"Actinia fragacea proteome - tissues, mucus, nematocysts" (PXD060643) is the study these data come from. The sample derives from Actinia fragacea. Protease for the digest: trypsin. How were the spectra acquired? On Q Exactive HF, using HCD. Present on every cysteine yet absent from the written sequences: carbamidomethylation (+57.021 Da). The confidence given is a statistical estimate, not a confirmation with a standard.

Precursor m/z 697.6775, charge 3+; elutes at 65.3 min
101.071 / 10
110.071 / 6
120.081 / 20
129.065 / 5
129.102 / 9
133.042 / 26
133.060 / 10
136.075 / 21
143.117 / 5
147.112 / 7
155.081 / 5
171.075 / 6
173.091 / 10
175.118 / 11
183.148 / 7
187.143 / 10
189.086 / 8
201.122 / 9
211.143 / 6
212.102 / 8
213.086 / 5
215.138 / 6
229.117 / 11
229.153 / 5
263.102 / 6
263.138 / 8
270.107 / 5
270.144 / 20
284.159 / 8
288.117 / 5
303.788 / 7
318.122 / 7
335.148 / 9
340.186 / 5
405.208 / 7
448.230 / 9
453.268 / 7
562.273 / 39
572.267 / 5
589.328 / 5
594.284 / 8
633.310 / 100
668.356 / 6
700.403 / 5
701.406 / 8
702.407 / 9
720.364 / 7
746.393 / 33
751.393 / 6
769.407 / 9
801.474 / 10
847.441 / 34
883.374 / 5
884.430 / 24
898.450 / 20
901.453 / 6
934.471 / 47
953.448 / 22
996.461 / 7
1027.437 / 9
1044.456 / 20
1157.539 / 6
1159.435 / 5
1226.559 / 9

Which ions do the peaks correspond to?
ion	m/z
y1+ +R	175.118
y2+ +C	335.148
y3+ +L	448.230
y4+ +N	562.273
y5+ +A	633.310
y6+ +L	746.393
y7+ +T	847.441
y8+ +S	934.471
b2+ +LP	211.143
b4+ +IE	453.268
b6+ +NT	668.356
b7+ +T	769.407
b8+ +D	884.430
b9+ +C	1044.456
b10+ +L	1157.539
y2-NH3+	318.122
b7-H2O+	751.393
b9-NH3+	1027.437
b11-H2O+	1226.559
a2+	183.148
int ST-H2O	171.075
int TL-CO	187.143
int ST	189.086
int LS	201.122
int TL	215.138
int PIE	340.186
C(cam) immonium	133.042

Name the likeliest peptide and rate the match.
{"LPIENTTDCLSTLANLCR": "secure, 99%"}